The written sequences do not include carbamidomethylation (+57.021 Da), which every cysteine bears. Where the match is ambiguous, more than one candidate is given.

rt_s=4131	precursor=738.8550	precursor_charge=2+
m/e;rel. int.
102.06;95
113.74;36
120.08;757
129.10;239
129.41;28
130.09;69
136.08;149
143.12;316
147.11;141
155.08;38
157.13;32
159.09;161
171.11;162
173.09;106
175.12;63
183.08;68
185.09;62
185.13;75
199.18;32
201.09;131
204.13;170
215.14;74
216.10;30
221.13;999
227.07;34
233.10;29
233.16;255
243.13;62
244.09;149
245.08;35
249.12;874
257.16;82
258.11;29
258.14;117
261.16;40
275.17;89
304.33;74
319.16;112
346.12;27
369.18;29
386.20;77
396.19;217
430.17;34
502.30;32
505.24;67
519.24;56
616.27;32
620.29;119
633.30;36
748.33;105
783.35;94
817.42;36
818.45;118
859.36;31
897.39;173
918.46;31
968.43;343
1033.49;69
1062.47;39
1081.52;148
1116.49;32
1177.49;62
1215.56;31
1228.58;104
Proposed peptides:
1. TFFIANYTDEQK (prob. 99%)
Calculated monoisotopic mass: 1475.6933 Da; Error: +1.5 ppm; Cleavages seen: 9 of 11; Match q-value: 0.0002; Neutral mass: 1475.695 Da; Order not shown by the fragments: T1-F2, D9-E10
Annotated peaks: 102.06 -> E immonium, 120.08 -> F immonium, 129.10 -> y1-H2O, 130.09 -> y1-NH3, 136.08 -> Y immonium, 147.11 -> y1, 157.13 -> internal-IA-CO, 185.13 -> internal-IA, 221.13 -> a2, 227.07 -> internal-DE-H2O, 233.16 -> internal-FI-CO, 245.08 -> internal-DE, 249.12 -> b2, 257.16 -> y2-H2O, 258.11 -> internal-EQ, 258.14 -> y2-NH3, 261.16 -> internal-FI, 275.17 -> y2, 346.12 -> internal-TDE, 386.20 -> y3-H2O, 396.19 -> b3, 519.24 -> y4, 620.29 -> y5, 783.35 -> y6, 897.39 -> y7, 968.43 -> y8, 1081.52 -> y9, 1228.58 -> y10

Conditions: Peptides were produced with trypsin as the protease. The data come from Q Exactive.